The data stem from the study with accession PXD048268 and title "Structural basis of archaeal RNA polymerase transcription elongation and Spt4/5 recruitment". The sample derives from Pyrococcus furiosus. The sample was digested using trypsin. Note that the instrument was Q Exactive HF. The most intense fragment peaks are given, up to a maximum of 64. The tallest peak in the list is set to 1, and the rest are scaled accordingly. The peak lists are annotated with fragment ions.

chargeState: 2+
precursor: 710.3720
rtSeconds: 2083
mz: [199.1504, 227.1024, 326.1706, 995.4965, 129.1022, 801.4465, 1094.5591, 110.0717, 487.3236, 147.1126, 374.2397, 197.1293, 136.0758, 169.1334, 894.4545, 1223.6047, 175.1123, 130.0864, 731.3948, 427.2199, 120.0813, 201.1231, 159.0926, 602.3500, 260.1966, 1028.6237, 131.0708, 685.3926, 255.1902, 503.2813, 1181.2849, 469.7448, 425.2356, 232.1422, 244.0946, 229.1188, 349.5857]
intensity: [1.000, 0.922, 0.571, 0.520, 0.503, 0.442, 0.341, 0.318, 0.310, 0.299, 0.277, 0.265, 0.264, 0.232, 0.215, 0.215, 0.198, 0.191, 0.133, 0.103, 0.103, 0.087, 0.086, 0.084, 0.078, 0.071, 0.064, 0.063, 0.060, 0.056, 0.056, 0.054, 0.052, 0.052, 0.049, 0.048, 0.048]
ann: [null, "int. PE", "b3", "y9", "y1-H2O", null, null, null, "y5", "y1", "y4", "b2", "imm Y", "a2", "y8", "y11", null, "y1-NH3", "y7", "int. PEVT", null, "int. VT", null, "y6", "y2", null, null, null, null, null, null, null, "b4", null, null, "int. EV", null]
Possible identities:
- VPEVTYEDIGGLK, probability 99%
Modified residues: none | Elemental formula: C64H102N14O22 | Theoretical neutral mass: 1418.7293 Da | Explained intensity: 64% | Bonds covered: 10 of 12 | Protein match: AAA family ATPase (PFDSM3638_04840, A0A5C0XP72) | Residues: 203-215 | Measured neutral mass: 1418.729 Da | Residues whose order the peaks leave open: V1-P2